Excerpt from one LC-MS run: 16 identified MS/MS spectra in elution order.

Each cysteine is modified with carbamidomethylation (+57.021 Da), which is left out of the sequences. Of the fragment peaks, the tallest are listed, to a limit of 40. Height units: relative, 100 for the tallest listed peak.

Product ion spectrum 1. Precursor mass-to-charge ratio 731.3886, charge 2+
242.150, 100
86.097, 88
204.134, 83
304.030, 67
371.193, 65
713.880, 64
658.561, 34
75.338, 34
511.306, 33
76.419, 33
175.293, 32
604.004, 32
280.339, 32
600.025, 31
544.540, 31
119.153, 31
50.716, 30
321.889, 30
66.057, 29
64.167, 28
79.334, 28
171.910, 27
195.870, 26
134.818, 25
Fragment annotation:
y2	204.134
b2	242.150
b3	371.193
L/I immonium	86.097
Best hit: IQELTGARPYEGK
P(correct): 0.90
PTMs: none; Precursor mass error: +0.2 ppm; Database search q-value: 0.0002; Organism: Cryptococcus neoformans

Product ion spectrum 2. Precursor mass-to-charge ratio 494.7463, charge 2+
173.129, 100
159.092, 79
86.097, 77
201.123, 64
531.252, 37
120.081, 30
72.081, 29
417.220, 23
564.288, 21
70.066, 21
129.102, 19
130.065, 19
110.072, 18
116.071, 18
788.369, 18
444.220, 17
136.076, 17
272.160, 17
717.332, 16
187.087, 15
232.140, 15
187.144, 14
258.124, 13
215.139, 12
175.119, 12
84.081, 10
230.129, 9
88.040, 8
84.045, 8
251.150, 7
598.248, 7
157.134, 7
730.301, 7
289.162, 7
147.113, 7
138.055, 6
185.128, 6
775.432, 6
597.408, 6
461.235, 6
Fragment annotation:
y1	175.119
y2	232.140
y4	444.220
y5	531.252
y6	717.332
y7	788.369
b2	201.123
b3	272.160
a2	173.129
IA-CO internal	157.134
IA internal	185.128
AW-CO internal	230.129
AW internal	258.124
P immonium	70.066
L/I immonium	86.097
D immonium	88.040
W immonium	159.092
Best hit: SIAWSPDGR
P(correct): 0.99
PTMs: none; Precursor mass error: +0.7 ppm; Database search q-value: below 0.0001; Organism: Cryptococcus neoformans

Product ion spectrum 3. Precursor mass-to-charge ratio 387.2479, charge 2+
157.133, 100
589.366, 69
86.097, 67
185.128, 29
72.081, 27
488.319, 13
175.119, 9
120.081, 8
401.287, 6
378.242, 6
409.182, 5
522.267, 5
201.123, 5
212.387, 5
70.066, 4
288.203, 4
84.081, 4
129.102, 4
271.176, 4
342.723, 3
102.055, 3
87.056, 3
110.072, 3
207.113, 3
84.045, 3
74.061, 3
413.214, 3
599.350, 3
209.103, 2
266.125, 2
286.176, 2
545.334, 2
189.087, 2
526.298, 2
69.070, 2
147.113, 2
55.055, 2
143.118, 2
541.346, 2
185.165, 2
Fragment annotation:
y1	175.119
y2	288.203
y3	401.287
y4	488.319
y5	589.366
b2	185.128
b3	286.176
y2-NH3	271.176
y6-H2O^2+	342.723
a2	157.133
p-H2O^2+	378.242
TS internal	189.087
SL internal	201.123
T immonium	74.061
L/I immonium	86.097
Best hit: AITSLLR
P(correct): 0.95
PTMs: none; Precursor mass error: +0.7 ppm; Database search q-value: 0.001; Organism: Cryptococcus neoformans

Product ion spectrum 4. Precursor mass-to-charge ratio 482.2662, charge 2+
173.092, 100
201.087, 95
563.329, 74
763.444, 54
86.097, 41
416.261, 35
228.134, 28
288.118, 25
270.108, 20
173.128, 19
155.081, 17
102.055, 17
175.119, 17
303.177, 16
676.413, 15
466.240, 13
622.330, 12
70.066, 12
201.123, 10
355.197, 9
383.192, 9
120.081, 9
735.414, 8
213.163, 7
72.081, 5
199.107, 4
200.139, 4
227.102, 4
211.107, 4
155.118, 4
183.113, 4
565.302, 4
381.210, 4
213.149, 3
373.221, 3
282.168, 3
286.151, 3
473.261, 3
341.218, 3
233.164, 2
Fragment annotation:
y1	175.119
y2	303.177
y3	416.261
y4	563.329
y4^2+	282.168
y5	676.413
y6	763.444
b2	201.087
b3	288.118
y2-NH3	286.151
y6-H2O^2+	373.221
b3-H2O	270.108
b4-H2O	383.192
a2	173.092
p-H2O^2+	473.261
SL-CO internal	173.128
SL-H2O internal	183.113
SL internal	201.123
L/I immonium	86.097
E immonium	102.055
F immonium	120.081
Best hit: AESLFLQR
P(correct): 0.99
PTMs: none; Precursor mass error: -0.7 ppm; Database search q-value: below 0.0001; Organism: Cryptococcus neoformans

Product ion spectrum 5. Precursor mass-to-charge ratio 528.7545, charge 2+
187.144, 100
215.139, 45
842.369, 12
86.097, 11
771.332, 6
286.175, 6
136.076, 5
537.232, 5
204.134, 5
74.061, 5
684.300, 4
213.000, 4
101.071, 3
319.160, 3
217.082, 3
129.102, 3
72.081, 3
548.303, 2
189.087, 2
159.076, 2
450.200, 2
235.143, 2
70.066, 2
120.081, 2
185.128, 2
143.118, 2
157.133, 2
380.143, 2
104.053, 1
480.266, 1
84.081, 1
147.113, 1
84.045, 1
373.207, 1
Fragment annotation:
y1	147.113
y2	204.134
y3	319.160
y4	450.200
y5	537.232
y6	684.300
y7	771.332
y8	842.369
b2	215.139
b3	286.175
b4	373.207
y1-H2O	129.102
a1	74.061
a2	187.144
LA-CO internal	157.133
AS internal	159.076
LA internal	185.128
K-NH3 immonium	84.081
L/I immonium	86.097
M immonium	104.053
F immonium	120.081
Best hit: TLASFSMDGK
P(correct): 0.99
PTMs: none; Precursor mass error: -1.2 ppm; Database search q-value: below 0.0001; Organism: Cryptococcus neoformans

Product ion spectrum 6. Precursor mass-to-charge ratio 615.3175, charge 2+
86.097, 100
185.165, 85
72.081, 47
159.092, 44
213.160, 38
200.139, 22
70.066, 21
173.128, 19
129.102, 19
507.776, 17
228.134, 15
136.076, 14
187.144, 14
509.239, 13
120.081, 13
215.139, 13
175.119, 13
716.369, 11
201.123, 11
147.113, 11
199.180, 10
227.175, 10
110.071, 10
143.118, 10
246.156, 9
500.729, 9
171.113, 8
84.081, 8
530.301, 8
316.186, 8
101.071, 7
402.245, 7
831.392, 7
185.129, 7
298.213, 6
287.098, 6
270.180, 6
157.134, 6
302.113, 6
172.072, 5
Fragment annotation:
y1	175.119
y2	246.156
y4	402.245
y5	530.301
y7	716.369
y8	831.392
y9^2+	509.239
b2	213.160
y9-NH3^2+	500.729
a2	185.165
VA-CO internal	143.118
VA internal	171.113
GVA internal	228.134
WD internal	302.113
V immonium	72.081
L/I immonium	86.097
Q immonium	101.071
W immonium	159.092
Best hit: VIWDGEQGVAR
P(correct): 0.99
PTMs: none; Precursor mass error: +0.3 ppm; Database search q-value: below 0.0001; Organism: Cryptococcus neoformans

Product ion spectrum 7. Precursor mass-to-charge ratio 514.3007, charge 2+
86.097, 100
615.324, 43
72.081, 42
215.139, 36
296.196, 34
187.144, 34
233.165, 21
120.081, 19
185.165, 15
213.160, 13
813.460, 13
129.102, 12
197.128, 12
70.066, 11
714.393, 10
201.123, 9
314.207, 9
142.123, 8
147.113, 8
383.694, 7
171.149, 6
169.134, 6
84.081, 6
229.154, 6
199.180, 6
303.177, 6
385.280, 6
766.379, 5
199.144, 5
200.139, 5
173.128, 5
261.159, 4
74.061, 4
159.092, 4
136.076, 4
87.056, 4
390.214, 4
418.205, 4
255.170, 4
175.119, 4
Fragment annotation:
y1	147.113
y3	390.214
y5	615.324
y6	714.393
y7	813.460
b2	215.139
b3	314.207
y1-H2O	129.102
b2-H2O	197.128
b3-H2O	296.196
a2	187.144
VV-CO internal	171.149
TV-CO internal	173.128
VV internal	199.144
TV internal	201.123
P immonium	70.066
V immonium	72.081
T immonium	74.061
K-NH3 immonium	84.081
L/I immonium	86.097
W immonium	159.092
Best hit: LTVVPQGWK
P(correct): 0.99
PTMs: none; Precursor mass error: +0.6 ppm; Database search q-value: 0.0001; Organism: Cryptococcus neoformans

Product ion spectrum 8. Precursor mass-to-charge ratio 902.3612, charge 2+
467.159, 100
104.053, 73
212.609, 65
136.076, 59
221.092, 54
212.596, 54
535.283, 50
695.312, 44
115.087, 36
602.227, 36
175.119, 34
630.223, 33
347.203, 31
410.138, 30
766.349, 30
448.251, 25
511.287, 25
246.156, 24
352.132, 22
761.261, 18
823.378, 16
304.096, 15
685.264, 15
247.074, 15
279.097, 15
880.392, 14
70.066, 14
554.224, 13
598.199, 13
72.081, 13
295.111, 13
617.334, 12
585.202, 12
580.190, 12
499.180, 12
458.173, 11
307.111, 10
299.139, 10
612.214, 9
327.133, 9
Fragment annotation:
y1	175.119
y2	246.156
y3	347.203
y4	448.251
y5	535.283
y6	695.312
y7	766.349
y8	880.392
b2	221.092
b3	352.132
b4	467.159
b5	630.223
b6	761.261
b5-H2O	612.214
a5	602.227
MD internal	247.074
DY internal	279.097
YM internal	295.111
GMD internal	304.096
MDY internal	410.138
YMY internal	458.173
M immonium	104.053
Y immonium	136.076
Best hit: YGMDYMYNACSTTAR
P(correct): 0.99
PTMs: only the fixed ones; Precursor mass error: +0.9 ppm; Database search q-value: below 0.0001; Organism: Cryptococcus neoformans

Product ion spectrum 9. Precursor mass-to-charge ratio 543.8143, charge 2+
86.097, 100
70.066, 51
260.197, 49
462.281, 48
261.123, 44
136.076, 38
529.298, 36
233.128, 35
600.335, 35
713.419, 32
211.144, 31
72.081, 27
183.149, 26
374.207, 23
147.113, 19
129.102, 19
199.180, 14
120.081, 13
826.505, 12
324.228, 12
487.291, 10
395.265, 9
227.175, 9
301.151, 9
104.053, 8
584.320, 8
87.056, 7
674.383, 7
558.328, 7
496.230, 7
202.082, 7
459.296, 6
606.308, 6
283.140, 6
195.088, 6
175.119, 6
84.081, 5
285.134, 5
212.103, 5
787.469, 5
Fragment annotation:
y1	147.113
y2	260.197
y5	529.298
y6	600.335
y7	713.419
y8	826.505
y9^2+	462.281
b2	261.123
b3	374.207
b4	487.291
b5	558.328
y1-H2O	129.102
a2	233.128
a4	459.296
PI-CO internal	183.149
II-CO internal	199.180
PI internal	211.144
II internal	227.175
PII internal	324.228
PIIA internal	395.265
P immonium	70.066
K-NH3 immonium	84.081
L/I immonium	86.097
Y immonium	136.076
Best hit: YPIIAPGDLK
P(correct): 0.99
PTMs: none; Precursor mass error: +1.8 ppm; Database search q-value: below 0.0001; Organism: Cryptococcus neoformans

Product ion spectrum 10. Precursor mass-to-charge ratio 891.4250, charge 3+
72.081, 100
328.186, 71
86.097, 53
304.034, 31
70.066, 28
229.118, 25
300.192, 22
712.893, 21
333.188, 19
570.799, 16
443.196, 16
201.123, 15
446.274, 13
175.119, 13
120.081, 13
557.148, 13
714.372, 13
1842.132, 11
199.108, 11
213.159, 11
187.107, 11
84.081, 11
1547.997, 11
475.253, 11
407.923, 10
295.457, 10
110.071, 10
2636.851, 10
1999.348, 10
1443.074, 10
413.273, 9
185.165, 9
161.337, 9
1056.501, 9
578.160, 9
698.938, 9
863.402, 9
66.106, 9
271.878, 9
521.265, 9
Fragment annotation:
y1	175.119
y3	333.188
y4	446.274
y6	714.372
y9^2+	521.265
y10^2+	570.799
PVMD internal	443.196
P immonium	70.066
V immonium	72.081
L/I immonium	86.097
H immonium	110.071
Best hit: (pyro)-QLAESHNVPMPVMDVAQQHMLSAR
P(correct): 0.90
PTMs: cyclisation to pyroglutamate on the N-terminus; Precursor mass error: -5.1 ppm; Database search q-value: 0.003; Organism: Cryptococcus neoformans

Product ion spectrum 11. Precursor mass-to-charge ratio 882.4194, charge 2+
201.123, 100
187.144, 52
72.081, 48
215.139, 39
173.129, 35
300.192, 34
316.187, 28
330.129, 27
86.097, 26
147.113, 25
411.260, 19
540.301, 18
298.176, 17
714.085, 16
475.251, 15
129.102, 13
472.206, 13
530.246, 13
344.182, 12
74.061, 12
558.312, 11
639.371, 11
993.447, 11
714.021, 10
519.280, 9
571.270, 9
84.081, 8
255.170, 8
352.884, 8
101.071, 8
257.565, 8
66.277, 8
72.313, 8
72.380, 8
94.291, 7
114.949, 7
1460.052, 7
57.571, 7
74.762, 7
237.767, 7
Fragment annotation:
y1	147.113
y5	519.280
y9	993.447
b2	201.123
b3	300.192
b5	530.246
y1-H2O	129.102
a2	173.129
VDD internal	330.129
DDLQ internal	472.206
V immonium	72.081
K-NH3 immonium	84.081
L/I immonium	86.097
Q immonium	101.071
Best hit: SLVDDLQPDFDGLSDK
P(correct): 0.90
PTMs: none; Precursor mass error: -1.1 ppm; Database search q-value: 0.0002; Organism: Cryptococcus neoformans

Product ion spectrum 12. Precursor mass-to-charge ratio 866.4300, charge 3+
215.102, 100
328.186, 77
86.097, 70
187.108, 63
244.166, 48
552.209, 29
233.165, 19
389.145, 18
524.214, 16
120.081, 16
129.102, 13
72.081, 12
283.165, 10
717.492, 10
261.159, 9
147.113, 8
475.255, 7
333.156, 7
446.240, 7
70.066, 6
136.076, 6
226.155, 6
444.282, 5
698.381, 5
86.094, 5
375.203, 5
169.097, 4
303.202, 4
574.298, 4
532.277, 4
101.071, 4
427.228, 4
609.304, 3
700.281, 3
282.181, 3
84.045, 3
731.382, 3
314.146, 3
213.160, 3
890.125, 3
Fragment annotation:
y1	147.113
y2	244.166
y4	444.282
b2	215.102
b3	328.186
b4	475.255
b5	532.277
y1-H2O	129.102
y2-H2O	226.155
a2	187.108
VL internal	213.160
LF-CO internal	233.165
LF internal	261.159
FGQ internal	333.156
LFGQ internal	446.240
P immonium	70.066
V immonium	72.081
E-H2O immonium	84.045
L/I immonium	86.097
Q immonium	101.071
F immonium	120.081
Y immonium	136.076
Best hit: DVLFGQYVAAGDKPGYLEDDTVPK
P(correct): 0.90
PTMs: none; Precursor mass error: -0.6 ppm; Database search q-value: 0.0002; Organism: Cryptococcus neoformans

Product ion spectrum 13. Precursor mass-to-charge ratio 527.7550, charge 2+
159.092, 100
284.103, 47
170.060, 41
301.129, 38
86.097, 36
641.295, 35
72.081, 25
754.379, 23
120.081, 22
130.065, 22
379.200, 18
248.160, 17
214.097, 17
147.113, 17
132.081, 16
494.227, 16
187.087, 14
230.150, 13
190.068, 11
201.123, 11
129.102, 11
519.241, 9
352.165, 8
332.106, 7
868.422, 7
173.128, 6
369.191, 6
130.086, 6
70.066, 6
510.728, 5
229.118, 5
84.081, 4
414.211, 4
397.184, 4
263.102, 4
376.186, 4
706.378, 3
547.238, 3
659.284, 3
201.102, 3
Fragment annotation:
y1	147.113
y2	248.160
y3	379.200
y4	494.227
y5	641.295
y6	754.379
y7	868.422
b2	301.129
b3	414.211
y1-H2O	129.102
y1-NH3	130.086
y2-H2O	230.150
b2-NH3	284.103
b3-NH3	397.184
b5-NH3	659.284
p-NH3^2+	519.241
FD internal	263.102
IFD internal	376.186
K-NH3 immonium	84.081
L/I immonium	86.097
F immonium	120.081
W immonium	159.092
Best hit: WNIFDMTK
P(correct): 0.99
PTMs: none; Precursor mass error: +0.1 ppm; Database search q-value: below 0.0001; Organism: Cryptococcus neoformans

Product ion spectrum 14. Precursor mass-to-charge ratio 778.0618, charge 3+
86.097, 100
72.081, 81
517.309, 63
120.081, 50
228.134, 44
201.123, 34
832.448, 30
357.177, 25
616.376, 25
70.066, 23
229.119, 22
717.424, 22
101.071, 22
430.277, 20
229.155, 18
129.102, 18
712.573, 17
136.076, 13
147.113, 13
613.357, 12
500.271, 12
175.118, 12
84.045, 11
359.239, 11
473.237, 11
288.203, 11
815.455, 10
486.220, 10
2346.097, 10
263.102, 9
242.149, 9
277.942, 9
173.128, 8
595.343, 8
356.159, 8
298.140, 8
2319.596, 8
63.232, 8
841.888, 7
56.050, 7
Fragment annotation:
y1	175.118
y2	288.203
y3	359.239
y4	430.277
y5	517.309
y6	616.376
y7	717.424
y8	832.448
b2	229.119
b3	357.177
b4	486.220
a2	201.123
LQ internal	242.149
FD internal	263.102
PLFD internal	473.237
P immonium	70.066
V immonium	72.081
E-H2O immonium	84.045
L/I immonium	86.097
Q immonium	101.071
F immonium	120.081
Best hit: DLQEDKEPLFDAVDTVSAALR
P(correct): 0.99
PTMs: none; Precursor mass error: +1.8 ppm; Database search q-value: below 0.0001; Organism: Cryptococcus neoformans

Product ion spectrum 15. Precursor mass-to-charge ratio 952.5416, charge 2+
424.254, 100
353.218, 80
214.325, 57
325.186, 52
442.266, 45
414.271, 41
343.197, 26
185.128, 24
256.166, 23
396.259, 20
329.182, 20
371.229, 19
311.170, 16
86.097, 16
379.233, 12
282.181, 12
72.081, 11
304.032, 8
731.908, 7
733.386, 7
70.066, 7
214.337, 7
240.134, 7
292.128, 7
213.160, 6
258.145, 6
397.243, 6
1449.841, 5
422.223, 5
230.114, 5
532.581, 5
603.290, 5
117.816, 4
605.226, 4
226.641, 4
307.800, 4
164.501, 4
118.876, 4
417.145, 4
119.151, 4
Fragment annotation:
y4	422.223
y13^2+	731.908
b2	185.128
b3	256.166
b4	343.197
b5	442.266
b4-H2O	325.186
b5-H2O	424.254
a5	414.271
AAS internal	230.114
ASV-H2O internal	240.134
ASV internal	258.145
VPN internal	311.170
AASV internal	329.182
P immonium	70.066
V immonium	72.081
L/I immonium	86.097
Best hit: LAASVPNLFILETLSSTK
P(correct): 0.90
PTMs: none; Precursor mass error: +1.1 ppm; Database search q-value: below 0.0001; Organism: Cryptococcus neoformans

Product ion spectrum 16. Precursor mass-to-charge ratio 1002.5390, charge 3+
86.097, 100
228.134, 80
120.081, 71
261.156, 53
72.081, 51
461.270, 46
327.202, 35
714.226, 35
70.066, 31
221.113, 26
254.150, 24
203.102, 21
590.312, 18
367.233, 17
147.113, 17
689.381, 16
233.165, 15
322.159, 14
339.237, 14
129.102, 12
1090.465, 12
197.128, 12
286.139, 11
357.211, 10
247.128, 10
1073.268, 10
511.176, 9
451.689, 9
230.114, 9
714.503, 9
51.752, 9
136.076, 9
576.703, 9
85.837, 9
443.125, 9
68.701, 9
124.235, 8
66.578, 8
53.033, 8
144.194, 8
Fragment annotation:
y1	147.113
y2	261.156
y4	461.270
y5	590.312
y6	689.381
b2	228.134
b3	327.202
y1-H2O	129.102
y3-NH3	357.211
VP internal	197.128
PVG internal	254.150
GEV internal	286.139
PVGL internal	367.233
P immonium	70.066
V immonium	72.081
L/I immonium	86.097
F immonium	120.081
Best hit: LNVPPLGEVEVPVGLFINNEWVESINK
P(correct): 0.90
PTMs: none; Precursor mass error: +1.4 ppm; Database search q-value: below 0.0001; Organism: Cryptococcus neoformans

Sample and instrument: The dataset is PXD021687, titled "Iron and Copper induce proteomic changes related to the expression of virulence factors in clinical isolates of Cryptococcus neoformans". organism=Cryptococcus neoformans VNI. Experimental condition: strain: clinical isolate 2807 (VNI); material: cytoplasmic protein extract of yeast cells; medium: minimal medium. Protease used: trypsin. What were the spectra measured on? Q Exactive HF.